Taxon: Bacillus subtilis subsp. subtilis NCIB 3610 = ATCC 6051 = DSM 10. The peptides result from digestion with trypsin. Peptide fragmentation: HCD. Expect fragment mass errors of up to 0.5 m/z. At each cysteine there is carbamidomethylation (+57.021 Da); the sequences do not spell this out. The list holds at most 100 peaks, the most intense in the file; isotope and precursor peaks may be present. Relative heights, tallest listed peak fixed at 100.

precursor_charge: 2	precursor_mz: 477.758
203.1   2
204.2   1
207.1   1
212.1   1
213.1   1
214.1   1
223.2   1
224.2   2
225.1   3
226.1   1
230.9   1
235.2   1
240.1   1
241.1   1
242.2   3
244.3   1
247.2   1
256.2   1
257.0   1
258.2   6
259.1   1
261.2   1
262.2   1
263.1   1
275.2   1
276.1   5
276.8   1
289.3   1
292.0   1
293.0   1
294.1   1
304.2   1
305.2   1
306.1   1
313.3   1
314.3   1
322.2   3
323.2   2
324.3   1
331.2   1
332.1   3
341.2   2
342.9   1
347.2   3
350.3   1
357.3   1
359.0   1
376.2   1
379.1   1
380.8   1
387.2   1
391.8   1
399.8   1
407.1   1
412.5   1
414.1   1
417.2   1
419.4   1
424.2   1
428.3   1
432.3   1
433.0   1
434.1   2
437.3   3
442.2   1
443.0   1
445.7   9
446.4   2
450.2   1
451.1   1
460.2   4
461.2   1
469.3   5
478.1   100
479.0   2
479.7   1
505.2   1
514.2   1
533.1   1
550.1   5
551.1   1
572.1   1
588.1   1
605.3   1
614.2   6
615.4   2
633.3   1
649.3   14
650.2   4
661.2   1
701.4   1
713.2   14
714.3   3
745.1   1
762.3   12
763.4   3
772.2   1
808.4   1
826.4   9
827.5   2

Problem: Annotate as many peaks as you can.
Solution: [(322.2, "y2"), (451.1, "y3"), (614.2, "y4"), (713.2, "y5"), (826.4, "y6"), (242.2, "b2"), (341.2, "b3"), (633.3, "b5"), (304.2, "y2-H2O"), (434.1, "y3-NH3"), (808.4, "y6-H2O"), (224.2, "b2-H2O"), (225.1, "b2-NH3"), (762.3, "b6-H2O"), (313.3, "a3"), (714.3, "y5 isotope"), (827.5, "y6 isotope")]

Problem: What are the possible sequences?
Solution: KLVYEM(+15.99)R - 99%

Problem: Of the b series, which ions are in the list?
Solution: b2, b3 and b5.

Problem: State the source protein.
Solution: Coproheme decarboxylase (chdC, P39645), residues 217 to 223.